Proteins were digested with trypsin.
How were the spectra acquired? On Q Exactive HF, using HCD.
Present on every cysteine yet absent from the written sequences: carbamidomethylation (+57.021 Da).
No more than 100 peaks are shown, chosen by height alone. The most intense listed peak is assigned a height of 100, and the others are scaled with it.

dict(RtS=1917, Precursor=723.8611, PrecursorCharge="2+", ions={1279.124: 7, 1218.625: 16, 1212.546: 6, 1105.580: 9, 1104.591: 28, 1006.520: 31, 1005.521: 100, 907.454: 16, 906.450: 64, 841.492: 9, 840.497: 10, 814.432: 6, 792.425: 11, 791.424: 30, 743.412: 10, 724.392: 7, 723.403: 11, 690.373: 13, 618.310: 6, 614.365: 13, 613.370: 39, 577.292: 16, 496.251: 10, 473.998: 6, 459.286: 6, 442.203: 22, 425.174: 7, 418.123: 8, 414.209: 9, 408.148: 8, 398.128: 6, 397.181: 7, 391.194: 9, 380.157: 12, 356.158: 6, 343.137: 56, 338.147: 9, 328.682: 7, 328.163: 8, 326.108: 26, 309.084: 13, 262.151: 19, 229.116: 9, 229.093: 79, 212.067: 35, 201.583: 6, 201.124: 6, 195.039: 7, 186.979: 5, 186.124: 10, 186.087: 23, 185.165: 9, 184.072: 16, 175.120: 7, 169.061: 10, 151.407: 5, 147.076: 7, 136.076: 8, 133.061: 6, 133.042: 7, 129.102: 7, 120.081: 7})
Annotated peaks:
m/z 175.120: y1
m/z 262.151: y2
m/z 391.194: y3
m/z 577.292: y5
m/z 690.373: y6
m/z 791.424: y7
m/z 906.450: y8
m/z 1005.521: y9
m/z 1104.591: y10
m/z 1218.625: y11
m/z 229.093: b2
m/z 343.137: b3
m/z 442.203: b4
m/z 212.067: b2-NH3
m/z 326.108: b3-NH3
m/z 425.174: b4-NH3
m/z 414.209: a4
m/z 201.124: internal-LS
m/z 328.163: internal-NNV
m/z 792.425: y7 13C
m/z 907.454: y8 13C
m/z 1006.520: y9 13C
Proposed sequence: NNNVVDTLSVESR, probability 0.99
Elemental formula: C58H99N19O24
Precursor error: -2.3 ppm
Intensity explained: 62%
Precursor neutral mass: 1445.708 Da
Stretches of unproven order: S9-V10